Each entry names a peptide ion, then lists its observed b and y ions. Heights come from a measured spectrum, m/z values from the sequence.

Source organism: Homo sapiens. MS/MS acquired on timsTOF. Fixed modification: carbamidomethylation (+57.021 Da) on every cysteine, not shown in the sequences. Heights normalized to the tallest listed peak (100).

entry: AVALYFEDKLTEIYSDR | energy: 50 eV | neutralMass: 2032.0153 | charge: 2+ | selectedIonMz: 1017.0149
Peak m/z	INTENSITY	label
242.150	44	b(3)
355.234	43	b(4)
518.297	39	b(5)
540.241	41	y(4)
653.325	50	y(5)
665.366	34	b(6)
782.368	72	y(6)
883.416	50	y(7)
909.435	17	b(8)
996.500	100	y(8)
1124.595	37	y(9)
1251.662	21	b(11)
1368.664	7	y(11)
END

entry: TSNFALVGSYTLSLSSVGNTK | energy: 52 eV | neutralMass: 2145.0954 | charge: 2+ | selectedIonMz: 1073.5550
Peak m/z	INTENSITY	label
362.203	37	y(3)
419.225	56	y(4)
518.293	48	y(5)
521.235	54	b(5)
605.325	54	y(6)
634.320	46	b(6)
692.357	60	y(7)
733.388	100	b(7)
790.409	48	b(8)
805.441	89	y(8)
877.441	44	b(9)
892.473	53	y(9)
1005.557	44	y(10)
1040.505	52	b(10)
1106.605	50	y(11)
1356.701	31	y(13)
1413.722	8	y(14)
END

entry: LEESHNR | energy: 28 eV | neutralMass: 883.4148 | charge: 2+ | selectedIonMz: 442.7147
Peak m/z	INTENSITY	label
289.162	52	y(2)
426.221	94	y(3)
513.253	81	y(4)
642.295	65	y(5)
710.310	51	b(6)
771.338	100	y(6)
END

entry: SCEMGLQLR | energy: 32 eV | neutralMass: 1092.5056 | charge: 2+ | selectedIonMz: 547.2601
Peak m/z	INTENSITY	label
248.070	22	b(2)
288.203	21	y(2)
377.113	13	b(3)
416.262	34	y(3)
508.153	23	b(4)
529.346	53	y(4)
586.367	53	y(5)
717.408	87	y(6)
846.450	100	y(7)
1006.481	14	y(8)
END

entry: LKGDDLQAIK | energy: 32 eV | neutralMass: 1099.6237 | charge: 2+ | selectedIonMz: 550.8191
Peak m/z	INTENSITY	label
242.186	2	b(2)
260.197	3	y(2)
299.208	2	b(3)
331.234	9	y(3)
414.235	1	b(4)
459.293	6	y(4)
529.262	6	b(5)
572.377	9	y(5)
642.346	4	b(6)
687.404	11	y(6)
770.404	6	b(7)
802.430	6	y(7)
841.441	17	b(8)
859.452	100	y(8)
954.525	4	b(9)
987.547	10	y(9)
END

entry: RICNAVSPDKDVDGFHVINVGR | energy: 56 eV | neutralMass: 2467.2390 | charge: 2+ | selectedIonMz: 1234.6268
Peak m/z	INTENSITY	label
558.336	100	y(5)
998.553	94	y(9)
1013.483	81	b(9)
1256.605	19	b(11)
1674.790	99	b(15)
END

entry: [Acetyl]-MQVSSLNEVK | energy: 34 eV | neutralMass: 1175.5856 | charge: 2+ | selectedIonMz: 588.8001
Peak m/z	INTENSITY	label
302.117	53	b(2)
375.224	71	y(3)
401.185	67	b(3)
489.267	60	y(4)
602.351	38	y(5)
688.333	36	b(6)
689.383	18	y(6)
776.415	89	y(7)
875.483	100	y(8)
1003.542	21	y(9)
END

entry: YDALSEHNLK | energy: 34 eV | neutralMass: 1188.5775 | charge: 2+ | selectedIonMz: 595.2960
Peak m/z	INTENSITY	label
279.098	100	b(2)
350.135	69	b(3)
511.299	81	y(4)
550.251	59	b(5)
640.341	84	y(5)
727.373	91	y(6)
840.457	44	y(7)
911.495	25	y(8)
1026.521	20	y(9)
END

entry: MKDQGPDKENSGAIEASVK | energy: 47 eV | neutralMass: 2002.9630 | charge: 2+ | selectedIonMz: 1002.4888
Peak m/z	INTENSITY	label
533.293	34	y(5)
560.250	100	b(5)
717.414	62	y(7)
772.329	53	b(7)
861.468	55	y(9)
1230.542	20	b(11)
END